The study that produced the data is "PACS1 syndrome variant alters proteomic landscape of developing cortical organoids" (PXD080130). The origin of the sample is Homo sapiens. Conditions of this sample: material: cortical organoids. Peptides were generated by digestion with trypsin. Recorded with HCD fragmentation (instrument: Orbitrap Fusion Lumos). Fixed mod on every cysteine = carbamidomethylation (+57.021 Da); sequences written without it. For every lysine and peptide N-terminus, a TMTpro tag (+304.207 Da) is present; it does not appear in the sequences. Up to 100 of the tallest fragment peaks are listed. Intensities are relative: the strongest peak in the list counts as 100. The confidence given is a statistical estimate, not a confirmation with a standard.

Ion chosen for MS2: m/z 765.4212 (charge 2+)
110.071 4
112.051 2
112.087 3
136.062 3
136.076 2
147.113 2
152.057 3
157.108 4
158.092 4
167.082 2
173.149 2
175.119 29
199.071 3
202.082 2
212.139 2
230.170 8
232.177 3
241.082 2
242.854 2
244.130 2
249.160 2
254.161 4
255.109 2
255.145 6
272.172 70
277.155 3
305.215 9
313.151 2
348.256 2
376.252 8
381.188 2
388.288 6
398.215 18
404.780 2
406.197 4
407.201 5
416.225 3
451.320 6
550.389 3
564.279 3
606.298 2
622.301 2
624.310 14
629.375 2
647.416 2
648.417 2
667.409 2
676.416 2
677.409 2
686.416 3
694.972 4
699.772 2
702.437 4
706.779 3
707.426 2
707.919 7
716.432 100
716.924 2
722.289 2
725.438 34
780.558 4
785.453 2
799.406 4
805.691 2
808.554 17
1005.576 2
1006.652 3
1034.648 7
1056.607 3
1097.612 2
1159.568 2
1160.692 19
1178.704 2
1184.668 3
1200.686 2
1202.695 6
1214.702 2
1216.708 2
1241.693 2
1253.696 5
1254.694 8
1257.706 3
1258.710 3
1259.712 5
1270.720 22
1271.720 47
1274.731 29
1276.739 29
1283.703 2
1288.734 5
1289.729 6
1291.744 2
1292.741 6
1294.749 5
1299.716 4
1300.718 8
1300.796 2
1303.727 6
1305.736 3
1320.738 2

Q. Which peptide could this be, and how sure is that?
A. AKPEGS(ph)PR
Match confidence: almost certain

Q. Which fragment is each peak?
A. 112.087 imm(R-NH3); 157.108 y1-H2O; 158.092 y1-NH3; 175.119 y1; 254.161 y2-H2O; 255.145 y2-NH3; 272.172 y2; 305.215 cleaved tag; 348.256 a1; 376.252 b1; 398.215 y4-H3PO4; 624.310 y6-H3PO4; 629.375 b7-H3PO4++; 716.432 parent-H3PO4++; 722.289 y6; 780.558 a2; 808.554 b2; 1006.652 a4; 1034.648 b4; 1056.607 y7-H3PO4; 1160.692 b6-H3PO4

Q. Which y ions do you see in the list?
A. y1, y2 and y6.

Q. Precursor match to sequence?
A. A theoretical m/z of 765.4203 puts the error at +1.2 ppm.

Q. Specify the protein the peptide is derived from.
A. Paraneoplastic antigen-like protein 8A (PNMA8A, Q86V59), residues 423 to 430.